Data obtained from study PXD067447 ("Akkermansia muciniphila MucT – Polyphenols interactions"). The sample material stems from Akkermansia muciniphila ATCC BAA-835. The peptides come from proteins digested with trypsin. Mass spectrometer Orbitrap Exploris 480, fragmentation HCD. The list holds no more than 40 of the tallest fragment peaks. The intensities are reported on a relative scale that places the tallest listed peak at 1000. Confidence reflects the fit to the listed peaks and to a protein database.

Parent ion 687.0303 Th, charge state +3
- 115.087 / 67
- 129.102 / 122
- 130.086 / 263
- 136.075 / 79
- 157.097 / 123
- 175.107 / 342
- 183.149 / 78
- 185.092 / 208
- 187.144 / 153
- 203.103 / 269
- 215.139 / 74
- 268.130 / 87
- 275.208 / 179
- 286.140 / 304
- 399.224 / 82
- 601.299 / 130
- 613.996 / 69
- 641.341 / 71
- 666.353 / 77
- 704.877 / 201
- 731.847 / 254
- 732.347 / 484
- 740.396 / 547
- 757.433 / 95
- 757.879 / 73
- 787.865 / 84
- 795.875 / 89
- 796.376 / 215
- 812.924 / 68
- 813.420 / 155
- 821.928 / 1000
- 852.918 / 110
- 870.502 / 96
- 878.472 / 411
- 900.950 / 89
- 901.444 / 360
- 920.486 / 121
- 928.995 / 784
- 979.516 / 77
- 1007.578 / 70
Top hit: TTTLYAC[Propionamide]LNHINRPDKK
Estimated confidence: fair
Peak assignments:
y1-H2O: 129.102
y1-NH3: 130.086
Y immonium: 136.075
a2: 175.107
b2-H2O: 185.092
internal TL-CO: 187.144
b2: 203.103
internal TL: 215.139
y2: 275.208
b3-H2O: 286.140
b4-H2O: 399.224
y11++: 704.877
y12++: 740.396
y6: 757.433
y13-H2O++: 812.924
y13-NH3++: 813.420
y13++: 821.928
y14++: 878.472
y15-NH3++: 920.486
y15++: 928.995
y16++: 979.516
y8: 1007.578